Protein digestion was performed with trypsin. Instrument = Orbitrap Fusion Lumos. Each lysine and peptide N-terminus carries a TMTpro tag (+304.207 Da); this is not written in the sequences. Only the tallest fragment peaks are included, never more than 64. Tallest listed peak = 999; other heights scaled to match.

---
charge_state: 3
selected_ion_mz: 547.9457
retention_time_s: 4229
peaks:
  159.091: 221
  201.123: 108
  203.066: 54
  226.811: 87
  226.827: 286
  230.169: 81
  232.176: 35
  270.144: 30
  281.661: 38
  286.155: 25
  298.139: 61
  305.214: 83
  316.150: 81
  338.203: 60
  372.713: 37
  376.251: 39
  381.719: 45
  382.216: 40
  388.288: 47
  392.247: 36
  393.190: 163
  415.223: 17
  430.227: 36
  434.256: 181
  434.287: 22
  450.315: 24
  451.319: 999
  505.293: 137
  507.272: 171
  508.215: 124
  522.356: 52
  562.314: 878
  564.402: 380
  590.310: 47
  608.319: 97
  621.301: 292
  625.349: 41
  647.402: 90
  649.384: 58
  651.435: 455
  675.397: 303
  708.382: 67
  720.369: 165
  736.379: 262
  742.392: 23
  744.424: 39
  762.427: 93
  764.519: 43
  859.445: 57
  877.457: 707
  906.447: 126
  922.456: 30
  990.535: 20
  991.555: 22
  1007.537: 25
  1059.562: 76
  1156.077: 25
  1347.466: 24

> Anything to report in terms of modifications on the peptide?
Modifications to report: none.

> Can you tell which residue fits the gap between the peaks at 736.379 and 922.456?
For a gap of 186.077, the match is tryptophan (W), with residue mass 186.079.

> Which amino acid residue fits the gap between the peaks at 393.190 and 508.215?
The gap amounts to 115.025; the matching residue is aspartate (D) at residue mass 115.027.

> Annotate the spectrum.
{"y3 +SMR": 393.190, "y4 +D": 508.215, "y5 +I": 621.301, "y6 +V": 720.369, "y7 +W": 906.447, "b1 +S": 392.247, "b2 +D": 507.272, "b3 +T": 608.319, "b4 +Q": 736.379, "b5 +W": 922.456, "b3-18": 590.310, "a4": 708.382, "int. IDS-18": 298.139, "int. IDS": 316.150, "immonium W": 159.091, "tag ion": 305.214}

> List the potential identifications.
1. SDTQWVIDSMR (prob. 0.99)
Another precursor seems to contribute: EAGLSDLSLK (3+), giving y1 451.319, b2 505.293, b3 562.314, y2 564.402, y3 651.435, b4 675.397, b5 762.427, y4 764.519, b6 877.457, b7 990.535